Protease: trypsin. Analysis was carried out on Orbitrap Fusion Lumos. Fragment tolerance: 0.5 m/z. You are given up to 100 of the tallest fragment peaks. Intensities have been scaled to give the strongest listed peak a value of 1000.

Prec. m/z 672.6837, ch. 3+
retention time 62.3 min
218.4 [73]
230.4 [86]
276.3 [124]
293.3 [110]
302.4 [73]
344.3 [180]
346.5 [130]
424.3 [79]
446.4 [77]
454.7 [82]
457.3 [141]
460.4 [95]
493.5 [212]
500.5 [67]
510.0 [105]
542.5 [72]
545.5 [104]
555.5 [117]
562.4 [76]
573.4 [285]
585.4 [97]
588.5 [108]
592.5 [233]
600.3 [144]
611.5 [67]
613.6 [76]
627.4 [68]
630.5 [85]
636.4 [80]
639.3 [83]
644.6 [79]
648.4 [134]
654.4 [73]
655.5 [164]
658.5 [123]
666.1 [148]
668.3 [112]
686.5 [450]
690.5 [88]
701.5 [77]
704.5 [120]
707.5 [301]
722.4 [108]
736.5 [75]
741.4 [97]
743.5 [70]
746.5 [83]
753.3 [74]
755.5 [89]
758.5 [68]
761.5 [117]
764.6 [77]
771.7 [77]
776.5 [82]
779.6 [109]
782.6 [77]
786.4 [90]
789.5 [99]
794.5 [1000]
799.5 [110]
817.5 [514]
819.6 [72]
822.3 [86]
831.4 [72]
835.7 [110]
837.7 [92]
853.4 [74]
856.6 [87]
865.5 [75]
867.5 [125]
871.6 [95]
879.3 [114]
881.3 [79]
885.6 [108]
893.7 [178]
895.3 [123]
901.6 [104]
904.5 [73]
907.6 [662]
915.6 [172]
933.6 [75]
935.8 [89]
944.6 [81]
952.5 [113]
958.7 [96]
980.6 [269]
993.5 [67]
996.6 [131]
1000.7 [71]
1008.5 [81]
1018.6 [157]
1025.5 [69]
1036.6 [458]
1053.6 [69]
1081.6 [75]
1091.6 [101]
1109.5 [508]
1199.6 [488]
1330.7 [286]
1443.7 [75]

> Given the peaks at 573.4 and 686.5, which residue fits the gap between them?
Between the peaks lies a gap of 113.1, matching leucine or isoleucine (L/I), for which the residue mass is 113.1.

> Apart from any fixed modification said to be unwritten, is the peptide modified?
No, none.

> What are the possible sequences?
{"TKDDIIMYEISDVFKAK": "99%"}

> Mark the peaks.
[(218.4, "y2+"), (346.5, "y9+++ or y3+"), (454.7, "y8++"), (460.4, "b4+"), (493.5, "y4+"), (510.0, "y9-H2O++"), (555.5, "b9++ or b5-H2O+"), (573.4, "b5+"), (592.5, "y5+"), (639.3, "y16+++"), (655.5, "b11++"), (666.1, "y11++"), (686.5, "b6+"), (707.5, "y6+"), (722.4, "y12++"), (776.5, "y7-H2O+"), (789.5, "a7+"), (794.5, "y7+"), (799.5, "b7-H2O+"), (817.5, "b7+"), (907.6, "y8+"), (935.8, "b16++"), (980.6, "b8+"), (1018.6, "y9-H2O+"), (1036.6, "y9+"), (1091.6, "b9-H2O+"), (1109.5, "b9+"), (1199.6, "y10+"), (1330.7, "y11+"), (1443.7, "y12+")]